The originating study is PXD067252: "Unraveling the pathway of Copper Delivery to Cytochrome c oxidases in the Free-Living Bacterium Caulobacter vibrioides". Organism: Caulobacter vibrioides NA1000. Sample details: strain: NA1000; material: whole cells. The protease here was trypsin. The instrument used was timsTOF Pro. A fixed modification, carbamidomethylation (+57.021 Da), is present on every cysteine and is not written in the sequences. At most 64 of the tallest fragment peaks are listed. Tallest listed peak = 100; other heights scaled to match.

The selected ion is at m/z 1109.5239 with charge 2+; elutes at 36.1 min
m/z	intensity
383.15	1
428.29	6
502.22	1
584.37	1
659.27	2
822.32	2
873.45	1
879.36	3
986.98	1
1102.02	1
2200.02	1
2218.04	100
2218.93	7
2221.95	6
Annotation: 428.29 -> y4, 584.37 -> y6 +GV, 873.45 -> y8 +CE, 986.98 -> y18(2+), 383.15 -> b3 +MNH, 659.27 -> b5 +FE, 822.32 -> b6 +Y, 879.36 -> b7 +G, 2218.04 -> precursor
Plausible peptides:
- MNHFEYGPQGLACEGVPLAK, 90%
Precursor error: -0.7 ppm
Explained intensity: 88%
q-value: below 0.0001
Protein match: Diaminopimelate decarboxylase (lysA, A0A0H3C9G7)
Observed mass: 2217.033 Da
Residues the ladder does not order: M1-N2, F4-E5, P8-A12, C13-E14, G15-V16, P17-K20